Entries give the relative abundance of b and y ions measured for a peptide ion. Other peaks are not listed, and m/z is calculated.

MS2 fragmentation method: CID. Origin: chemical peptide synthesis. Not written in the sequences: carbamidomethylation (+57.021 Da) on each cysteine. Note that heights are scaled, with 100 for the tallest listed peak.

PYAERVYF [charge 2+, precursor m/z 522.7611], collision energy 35
166.086=5 y1
261.123=23 b2
309.156=3 b5²⁺
329.150=13 y2
332.160=6 b3
357.184=4 y5²⁺
358.690=10 b6²⁺
440.222=49 b7²⁺
461.203=4 b4
474.235=2 y7²⁺
584.319=7 y4
617.304=5 b5
713.362=15 y5
716.373=22 b6
784.399=100 y6
879.436=15 b7
947.462=21 y7

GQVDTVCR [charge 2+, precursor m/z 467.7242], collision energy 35
175.119=3 y1
186.087=75 b2
268.136=3 y4²⁺
285.156=44 b3
335.150=20 y2
375.184=6 y6²⁺
400.183=12 b4
434.218=20 y3
439.213=3 y7²⁺
501.230=12 b5
535.266=22 y4
600.299=11 b6
650.293=100 y5
749.361=97 y6
760.329=3 b7

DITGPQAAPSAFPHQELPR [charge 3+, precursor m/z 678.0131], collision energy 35
229.118=6 b2
330.166=6 b3
387.187=6 b4
438.738=9 y7²⁺
512.272=6 y8²⁺
591.307=6 y10²⁺
612.299=3 b6
639.833=100 y11²⁺
642.357=3 y5
710.870=36 y13²⁺
754.373=12 b8
774.900=6 y14²⁺
823.426=88 y15²⁺
824.392=24 b16²⁺
851.937=85 y16²⁺
876.469=18 y7
902.460=70 y17²⁺

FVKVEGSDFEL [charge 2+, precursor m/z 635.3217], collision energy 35
247.144=11 b2
261.145=5 y2
330.689=1 b6²⁺
374.205=1 b7²⁺
375.239=8 b3
408.213=6 y3
431.719=2 b8²⁺
474.307=14 b4
505.253=16 b9²⁺
512.253=12 y9²⁺
523.240=5 y4
561.787=25 y10²⁺
569.774=100 b10²⁺
603.350=43 b5
610.272=5 y5
660.372=6 b6
667.293=18 y6
747.404=16 b7
796.336=12 y7
862.430=23 b8
895.404=21 y8
1009.499=37 b9
1023.499=46 y9
1122.568=3 y10
1138.542=21 b10

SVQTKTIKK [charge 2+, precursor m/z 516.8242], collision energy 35
147.113=8 y1
187.108=31 b2
275.208=19 y2
315.166=19 b3
323.182=4 b6²⁺
388.292=12 y3
416.214=17 b4
423.774=79 y7²⁺
443.771=10 b8²⁺
473.308=19 y8²⁺
489.340=50 y4
544.309=12 b5
617.434=33 y5
645.357=19 b6
718.482=100 y6
758.441=56 b7
846.541=85 y7
886.536=58 b8

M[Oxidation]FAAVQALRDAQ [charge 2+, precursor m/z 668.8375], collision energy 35
218.114=3 y2
295.111=16 b2
333.140=10 y3
366.148=35 b3
437.185=24 b4
489.242=68 y4
502.771=8 b9²⁺
536.254=52 b5
560.284=68 b10²⁺
595.803=65 b11²⁺
602.326=92 y5
673.363=2 y6
735.349=24 b7
801.421=67 y7
848.433=43 b8
900.490=46 y8
971.527=46 y9
1004.535=38 b9
1042.564=25 y10
1119.562=13 b10
1190.599=100 b11

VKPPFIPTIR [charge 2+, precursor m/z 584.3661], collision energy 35
228.171=2 b2
470.784=100 y8²⁺
843.509=2 y7
940.561=12 y8

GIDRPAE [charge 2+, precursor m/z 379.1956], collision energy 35
148.060=4 y1
171.113=23 b2
286.140=4 b3
305.669=2 b6²⁺
316.150=9 y3
350.685=1 y6²⁺
442.241=9 b4
472.251=6 y4
587.278=100 y5
610.331=11 b6

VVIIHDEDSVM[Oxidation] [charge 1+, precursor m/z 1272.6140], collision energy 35
562.371=22 b5
677.398=24 b6
806.441=28 b7
848.309=41 y7
921.468=98 b8
961.393=26 y8
1008.500=43 b9
1074.477=13 y9
1107.568=100 b10

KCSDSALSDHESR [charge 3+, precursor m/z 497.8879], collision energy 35
175.119=3 y1
262.151=23 y2
264.630=26 y4²⁺
289.133=3 b2
322.143=5 y5²⁺
365.659=21 y6²⁺
381.676=2 b7²⁺
391.194=15 y3
422.201=15 y7²⁺
425.192=3 b8²⁺
457.720=2 y8²⁺
482.706=5 b9²⁺
491.192=31 b4
501.236=2 y9²⁺
528.253=19 y4
551.235=5 b10²⁺
558.749=6 y10²⁺
578.224=3 b5
602.265=23 y11²⁺
615.756=23 b11²⁺
643.279=13 y5
649.261=26 b6
682.281=100 y12²⁺
730.311=32 y6
762.345=6 b7
843.396=10 y7
849.377=2 b8
964.404=8 b9
1001.465=2 y9

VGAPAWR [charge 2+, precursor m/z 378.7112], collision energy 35
157.097=28 b2
175.119=1 y1
228.134=38 b3
265.148=43 y4²⁺
300.666=37 y5²⁺
325.187=1 b4
361.198=3 y2
432.235=4 y3
529.288=100 y4
582.303=1 b6
600.325=17 y5
657.347=22 y6

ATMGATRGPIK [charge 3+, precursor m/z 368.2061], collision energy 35
173.092=10 b2
345.174=2 b7²⁺
357.250=2 y3
400.243=21 y8²⁺
414.271=2 y4
465.763=100 y9²⁺
478.753=2 b10²⁺
516.287=10 y10²⁺

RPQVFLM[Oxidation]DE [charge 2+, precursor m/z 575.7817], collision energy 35
254.161=13 b2
263.087=44 y2
314.682=2 b5²⁺
371.224=6 b6²⁺
382.220=5 b3
410.123=36 y3
444.742=48 b7²⁺
481.288=53 b4
502.255=71 b8²⁺
523.207=40 y4
628.357=40 b5
670.275=34 y5
741.441=72 b6
769.344=6 y6
888.476=100 b7
897.402=10 y7
1003.503=19 b8

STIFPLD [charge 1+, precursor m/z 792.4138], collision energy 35
247.129=2 y2
302.171=2 b3
344.182=100 y3
449.239=9 b4
491.250=36 y4
546.292=5 b5
604.334=7 y5
659.376=25 b6